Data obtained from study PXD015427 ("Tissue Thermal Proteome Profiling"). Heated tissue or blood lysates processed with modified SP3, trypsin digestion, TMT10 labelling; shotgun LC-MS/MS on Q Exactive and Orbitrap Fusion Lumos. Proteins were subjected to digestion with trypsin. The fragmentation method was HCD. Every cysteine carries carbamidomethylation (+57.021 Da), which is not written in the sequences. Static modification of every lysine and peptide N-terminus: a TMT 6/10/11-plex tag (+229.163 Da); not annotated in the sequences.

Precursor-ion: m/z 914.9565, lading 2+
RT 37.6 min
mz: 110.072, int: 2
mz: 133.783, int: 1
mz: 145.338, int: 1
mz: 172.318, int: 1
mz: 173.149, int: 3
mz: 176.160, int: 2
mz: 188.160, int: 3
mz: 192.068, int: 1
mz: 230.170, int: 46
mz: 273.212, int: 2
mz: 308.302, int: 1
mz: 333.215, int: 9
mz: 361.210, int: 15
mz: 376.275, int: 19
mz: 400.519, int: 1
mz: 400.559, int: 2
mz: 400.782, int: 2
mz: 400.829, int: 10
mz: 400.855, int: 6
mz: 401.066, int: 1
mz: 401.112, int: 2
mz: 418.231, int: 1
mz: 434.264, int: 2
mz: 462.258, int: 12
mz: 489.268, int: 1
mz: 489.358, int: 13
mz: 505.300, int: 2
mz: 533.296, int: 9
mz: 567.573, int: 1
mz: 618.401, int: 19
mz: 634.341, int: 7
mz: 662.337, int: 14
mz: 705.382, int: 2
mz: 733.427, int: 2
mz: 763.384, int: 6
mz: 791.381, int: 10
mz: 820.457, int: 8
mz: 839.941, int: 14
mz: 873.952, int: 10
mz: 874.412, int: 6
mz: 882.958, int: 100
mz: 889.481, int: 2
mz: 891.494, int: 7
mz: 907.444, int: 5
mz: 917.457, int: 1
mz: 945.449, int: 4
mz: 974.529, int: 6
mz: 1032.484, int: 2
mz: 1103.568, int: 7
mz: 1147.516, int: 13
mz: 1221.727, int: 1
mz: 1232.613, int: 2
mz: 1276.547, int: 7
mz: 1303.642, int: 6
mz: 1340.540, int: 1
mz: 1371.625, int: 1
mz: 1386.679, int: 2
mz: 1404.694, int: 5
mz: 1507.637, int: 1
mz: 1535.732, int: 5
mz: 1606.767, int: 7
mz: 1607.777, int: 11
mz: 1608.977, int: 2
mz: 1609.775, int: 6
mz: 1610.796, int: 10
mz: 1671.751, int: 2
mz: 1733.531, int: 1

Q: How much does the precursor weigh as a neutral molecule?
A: M = (m/z − 1.00728) × 2 = 1827.898 Da.

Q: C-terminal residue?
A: Lysine, K.

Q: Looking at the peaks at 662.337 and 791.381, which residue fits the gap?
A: Difference 129.044, in line with glutamate (E) (residue mass 129.043).

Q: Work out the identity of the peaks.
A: y1 376.275, y2 489.358, y3 618.401, y4 733.427, y5 820.457, y6 891.494, b1 361.210, b2 462.258, b3 533.296, b4 662.337, b5 791.381, b10 1340.540, y7-CH4SO 974.529, y8-CH4SO 1103.568, y9-CH4SO 1232.613, y11-CH4SO 1404.694, b6-CH4SO 874.412, b7-CH4SO 945.449, b8-CH4SO 1032.484, b9-CH4SO 1147.516, b10-CH4SO 1276.547, a1 333.215, a2 434.264, a3 505.300, a4 634.341, a5 763.384, prec-CH4SO^2+ 882.958, tag ion 230.170

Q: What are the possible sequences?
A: MTAEEM[Oxidation]ASDELK
Confidence: confident

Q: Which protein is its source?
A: Transcription elongation factor A protein 1 (Tcea1, Q4KLL0), residues 223 to 234.

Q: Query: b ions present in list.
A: b1, b2, b3, b4, b5 and b10.